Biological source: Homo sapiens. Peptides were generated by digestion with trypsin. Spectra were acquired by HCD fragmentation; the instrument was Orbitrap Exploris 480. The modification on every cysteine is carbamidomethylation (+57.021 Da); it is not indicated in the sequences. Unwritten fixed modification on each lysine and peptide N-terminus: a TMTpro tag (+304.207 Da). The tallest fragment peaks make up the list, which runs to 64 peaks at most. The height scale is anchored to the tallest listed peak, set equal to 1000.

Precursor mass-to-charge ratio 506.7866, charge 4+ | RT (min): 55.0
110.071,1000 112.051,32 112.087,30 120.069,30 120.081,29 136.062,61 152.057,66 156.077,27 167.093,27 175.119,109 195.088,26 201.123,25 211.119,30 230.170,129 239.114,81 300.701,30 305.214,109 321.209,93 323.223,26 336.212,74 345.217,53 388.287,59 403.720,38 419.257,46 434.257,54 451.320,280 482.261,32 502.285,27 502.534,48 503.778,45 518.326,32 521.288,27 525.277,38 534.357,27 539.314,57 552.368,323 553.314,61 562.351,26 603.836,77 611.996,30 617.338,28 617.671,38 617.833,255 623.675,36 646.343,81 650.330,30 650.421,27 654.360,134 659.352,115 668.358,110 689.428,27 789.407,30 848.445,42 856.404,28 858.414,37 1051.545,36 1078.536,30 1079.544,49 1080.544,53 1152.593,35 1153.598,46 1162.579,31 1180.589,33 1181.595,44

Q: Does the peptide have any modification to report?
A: No, nothing to report.

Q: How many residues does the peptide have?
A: 12 amino acid residues.

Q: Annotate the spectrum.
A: 451.320 (y1), 552.368 (y2), 689.428 (y3), 345.217 (y3^2+), 434.257 (b1), 521.288 (b2), 650.330 (b3), 403.720 (b4^2+), 503.778 (b6^2+), 553.314 (b7^2+), 617.833 (b8^2+), 668.358 (b9^2+), 525.277 (b11^3+), 534.357 (y2-18), 336.212 (y3-18^2+), 789.407 (b4-17), 659.352 (b9-18^2+), 502.285 (precursor-18^4+), 502.534 (precursor-17^4+), 201.123 (VT internal), 211.119 (TH-28 internal), 239.114 (TH internal), 110.071 (Imm-H), 112.087 (Imm-R-17), 305.214 (tag ion)

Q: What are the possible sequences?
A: ESERVTVETHTK (99%)

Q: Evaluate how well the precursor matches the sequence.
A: Calculated m/z 506.7872 implies an error of -1.1 ppm.

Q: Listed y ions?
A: y1, y2 and y3.

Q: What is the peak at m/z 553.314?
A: The peak at m/z 553.314 comes from b7^2+, that is, the first 7 residues (ESERVTV), charge 2+.

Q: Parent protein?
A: Titin (TTN, Q8WZ42), residues 30708 to 30719.